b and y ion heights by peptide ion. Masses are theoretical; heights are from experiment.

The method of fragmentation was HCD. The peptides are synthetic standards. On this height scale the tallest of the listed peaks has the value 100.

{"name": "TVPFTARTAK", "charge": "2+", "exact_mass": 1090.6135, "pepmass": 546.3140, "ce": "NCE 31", "peaks": [[147.113, 2, "y1"], [201.123, 6, "b2"], [298.176, 1, "b3"], [319.198, 1, "y3"], [324.195, 1, "y6^2"], [397.730, 1, "y7^2"], [437.743, 5, "b8^2"], [446.256, 100, "y8^2"], [475.299, 1, "y4"], [495.790, 1, "y9^2"], [647.383, 16, "y6"], [773.430, 1, "b7"], [794.452, 9, "y7"], [874.478, 1, "b8"], [891.505, 29, "y8"], [945.515, 1, "b9"]]}

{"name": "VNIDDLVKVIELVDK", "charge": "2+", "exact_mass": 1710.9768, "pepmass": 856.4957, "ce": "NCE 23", "peaks": [[147.113, 65, "y1"], [262.140, 100, "y2"], [327.203, 22, "b3"], [474.292, 26, "y4"], [557.257, 27, "b5"], [603.335, 20, "y5"], [635.884, 61, "y11^2"], [716.419, 30, "y6"], [749.940, 36, "y13^2"], [769.409, 33, "b7"], [806.961, 70, "y14^2"], [815.487, 71, "y7"], [943.582, 90, "y8"], [1042.651, 29, "y9"]]}

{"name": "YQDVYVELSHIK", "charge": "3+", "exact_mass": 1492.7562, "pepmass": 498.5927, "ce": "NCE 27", "peaks": [[147.113, 8, "y1"], [260.197, 10, "y2"], [292.129, 29, "b2"], [299.190, 9, "y5^2"], [363.711, 6, "y6^2"], [397.256, 10, "y3"], [407.156, 21, "b3"], [413.245, 12, "y7^2"], [484.288, 44, "y4"], [494.777, 23, "y8^2"], [506.225, 33, "b4"], [544.311, 5, "y9^2"], [597.372, 62, "y5"], [601.824, 38, "y10^2"], [665.854, 15, "y11^2"], [669.288, 38, "b5"], [726.414, 100, "y6"], [768.356, 10, "b6"], [825.483, 38, "y7"], [897.399, 5, "b7"], [988.546, 22, "y8"], [1087.615, 3, "y9"]]}

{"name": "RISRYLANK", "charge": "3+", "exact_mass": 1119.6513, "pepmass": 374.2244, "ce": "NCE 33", "peaks": [[147.113, 100, "y1"], [257.166, 48, "b4^2"], [261.156, 7, "y2"], [270.192, 21, "b2"], [338.698, 35, "b5^2"], [357.224, 10, "b3"], [395.240, 35, "b6^2"], [430.759, 36, "b7^2"], [487.780, 56, "b8^2"]]}

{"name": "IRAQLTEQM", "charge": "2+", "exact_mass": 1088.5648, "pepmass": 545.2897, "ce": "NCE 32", "peaks": [[150.058, 38, "y1"], [270.192, 11, "b2"], [278.117, 18, "y2"], [341.230, 5, "b3"], [342.214, 11, "b6^2"], [406.735, 6, "b7^2"], [407.159, 1, "y3"], [469.288, 32, "b4"], [470.764, 2, "b8^2"], [582.372, 53, "b5"], [683.420, 55, "b6"], [812.462, 100, "b7"], [940.521, 41, "b8"]]}